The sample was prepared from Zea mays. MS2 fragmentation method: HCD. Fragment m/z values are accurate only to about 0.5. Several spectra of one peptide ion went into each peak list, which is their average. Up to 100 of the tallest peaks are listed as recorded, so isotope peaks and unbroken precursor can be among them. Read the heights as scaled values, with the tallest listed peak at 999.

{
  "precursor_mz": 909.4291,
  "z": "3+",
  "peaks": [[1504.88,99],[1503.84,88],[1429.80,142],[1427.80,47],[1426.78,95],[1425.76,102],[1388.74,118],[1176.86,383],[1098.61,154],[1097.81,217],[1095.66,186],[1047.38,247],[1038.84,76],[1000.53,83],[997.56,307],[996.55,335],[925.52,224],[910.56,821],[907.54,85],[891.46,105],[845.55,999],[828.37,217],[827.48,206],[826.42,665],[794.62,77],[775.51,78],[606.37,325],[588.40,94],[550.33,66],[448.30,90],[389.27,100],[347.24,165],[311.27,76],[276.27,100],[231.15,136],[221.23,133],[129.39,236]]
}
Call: AGVFTGTC[+57.0215]TTNLDHGVVAVGYGTEN[+0.9840]GK
Probability correct: 0.99
PTMs: carbamidomethylation on C8 and deamidation on N25
Chemical formula: C116H180N32O42S
Monoisotopic mass: 2725.2654 Da
Explained intensity: 46%
Cleavages seen: 11 of 26
Order taken from the database: A1-F4, T5-G6, T9-L12, H14-V16, V17-A18, G20-Y21, G22-T23, E24-K27
Matched peaks: 347.24 is a4, 448.30 is y4, 588.40 is y6-H2O, 606.37 is y6, 794.62 is b8, 826.42 is y8, 827.48 is y8 isotope, 925.52 is y9, 996.55 is y10 or b10, 1038.84 is y20-NH3(2+), 1047.38 is y20(2+), 1095.66 is y11, 1097.81 is y21(2+), 1176.86 is y23(2+), 1388.74 is y14, 1503.84 is y15